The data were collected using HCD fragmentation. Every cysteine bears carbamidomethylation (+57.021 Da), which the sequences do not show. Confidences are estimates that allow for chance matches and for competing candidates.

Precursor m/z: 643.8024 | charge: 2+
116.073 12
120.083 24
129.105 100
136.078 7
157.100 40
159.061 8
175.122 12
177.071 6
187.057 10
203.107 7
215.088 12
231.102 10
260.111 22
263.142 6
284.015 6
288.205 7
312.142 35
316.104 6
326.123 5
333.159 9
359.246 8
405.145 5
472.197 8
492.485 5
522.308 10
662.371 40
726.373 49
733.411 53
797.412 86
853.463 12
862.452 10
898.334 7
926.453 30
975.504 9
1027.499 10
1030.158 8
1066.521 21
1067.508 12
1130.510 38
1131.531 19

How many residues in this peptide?
11 amino acid residues.

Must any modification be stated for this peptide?
Reportable modification: yes; oxidation on M7.

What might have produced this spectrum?
VCTEAGM(+15.99)YALR, probability 99%

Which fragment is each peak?
175.122  y1
288.205  y2
359.246  y3
522.308  y4
726.373  y6
797.412  y7
926.453  y8
1027.499  y9
260.111  b2
662.371  y6-CH4SO
733.411  y7-CH4SO
862.452  y8-CH4SO
472.197  b4-H2O
333.159  a3
136.078  imm Y

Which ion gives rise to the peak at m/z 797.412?
m/z 797.412 represents y7, namely the last 7 residues (AGMYALR), charge 1+.

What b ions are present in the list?
b2.